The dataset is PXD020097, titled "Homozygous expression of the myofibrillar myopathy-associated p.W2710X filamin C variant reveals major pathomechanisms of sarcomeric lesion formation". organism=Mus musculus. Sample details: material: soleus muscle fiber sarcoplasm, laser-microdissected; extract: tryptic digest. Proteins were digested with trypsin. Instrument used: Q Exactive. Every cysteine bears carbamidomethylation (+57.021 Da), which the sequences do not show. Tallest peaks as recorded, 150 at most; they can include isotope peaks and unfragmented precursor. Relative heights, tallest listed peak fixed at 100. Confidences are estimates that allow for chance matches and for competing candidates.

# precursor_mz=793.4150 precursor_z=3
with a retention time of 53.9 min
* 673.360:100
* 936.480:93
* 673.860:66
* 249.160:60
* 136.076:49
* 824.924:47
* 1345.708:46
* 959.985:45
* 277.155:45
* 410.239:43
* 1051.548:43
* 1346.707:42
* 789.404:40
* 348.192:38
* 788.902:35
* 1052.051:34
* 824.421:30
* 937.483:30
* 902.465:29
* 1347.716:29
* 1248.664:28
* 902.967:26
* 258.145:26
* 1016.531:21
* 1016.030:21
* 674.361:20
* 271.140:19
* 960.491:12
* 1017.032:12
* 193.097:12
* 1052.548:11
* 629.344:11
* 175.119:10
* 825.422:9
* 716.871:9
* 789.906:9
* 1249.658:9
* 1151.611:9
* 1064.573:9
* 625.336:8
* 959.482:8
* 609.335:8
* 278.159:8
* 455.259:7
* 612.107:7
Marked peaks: y1 = 175.12, y5 = 609.34, y8 = 936.48, y9 = 1064.57, y10 = 1151.61, y11 = 1248.66, y12 = 1345.71, y12(2+) = 673.36, y13(2+) = 716.87, y15(2+) = 788.90, y16(2+) = 824.42, y17(2+) = 902.47, y18(2+) = 959.48, y19(2+) = 1016.03, y20(2+) = 1051.55, b2 = 277.16, b3 = 348.19, a2 = 249.16, internal-NK[Formyl] = 271.14, internal-PPSK = 410.24, internal-ALNK[Formyl] = 455.26, immonium Y = 136.08, b2+i = 278.16, y12(2+)+i = 673.86, y12(2+)+2i = 674.36, y15(2+)+i = 789.40, y15(2+)+2i = 789.91, y16(2+)+i = 824.92, y16(2+)+2i = 825.42, y17(2+)+i = 902.97, y8+i = 937.48, y19(2+)+i = 1016.53, y19(2+)+2i = 1017.03, y20(2+)+i = 1052.05, y20(2+)+2i = 1052.55, y11+i = 1249.66, y12+i = 1346.71, y12+2i = 1347.72
Proposed peptide: IYALNK[Formyl]AGSSPPSKPTEYVTAR (strong)
PTMs: formylation on K6 | Mass error: -1.9 ppm | Intensity explained: 90% | Species: Mus musculus | Order taken from the database: I1-Y2, G8-S9, P15-E17, Y18-A21